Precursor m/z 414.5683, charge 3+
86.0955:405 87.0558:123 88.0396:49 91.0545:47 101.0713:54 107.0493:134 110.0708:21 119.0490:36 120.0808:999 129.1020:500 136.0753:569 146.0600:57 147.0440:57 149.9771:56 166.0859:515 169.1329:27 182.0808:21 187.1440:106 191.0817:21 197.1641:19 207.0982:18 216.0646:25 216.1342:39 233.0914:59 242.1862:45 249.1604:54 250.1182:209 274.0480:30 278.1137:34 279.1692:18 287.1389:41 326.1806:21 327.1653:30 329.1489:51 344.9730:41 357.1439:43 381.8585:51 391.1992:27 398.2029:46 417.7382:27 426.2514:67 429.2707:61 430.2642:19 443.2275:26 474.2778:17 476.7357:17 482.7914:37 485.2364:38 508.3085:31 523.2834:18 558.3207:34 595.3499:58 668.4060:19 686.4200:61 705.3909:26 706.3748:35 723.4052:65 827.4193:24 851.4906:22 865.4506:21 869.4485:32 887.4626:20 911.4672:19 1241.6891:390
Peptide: NYLKQSKTLF - high
PTMs: none | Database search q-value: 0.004 | Source protein: Ligand-dependent nuclear receptor-interacting factor 1 (LRIF1, Q5T3J3) | Protein positions: 464-473 | Measured neutral mass: 1240.683 Da | Residues whose order the peaks leave open: N1-Y2, K7-T8
Peak assignments: 166.0859 -> y1, 279.1692 -> y2, 508.3085 -> y4, 595.3499 -> y5, 723.4052 -> y6, 851.4906 -> y7, 426.2514 -> y7++, 482.7914 -> y8++, 278.1137 -> b2, 391.1992 -> b3, 705.3909 -> y6-H2O, 706.3748 -> y6-NH3, 417.7382 -> y7-NH3++, 474.2778 -> y8-NH3++, 87.0558 -> a1, 250.1182 -> a2, 1241.6891 -> precursor, 216.1342 -> int(SK), 242.1862 -> int(LK), 430.2642 -> int(SKTL), 86.0955 -> Imm-L/I, 101.0713 -> Imm-Q, 120.0808 -> Imm-F, 136.0753 -> Imm-Y

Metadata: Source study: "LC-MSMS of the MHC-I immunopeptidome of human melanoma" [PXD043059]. Sample from Homo sapiens. The peptides were not produced by a protease digestion step. For these measurements the instrument was orbitrap.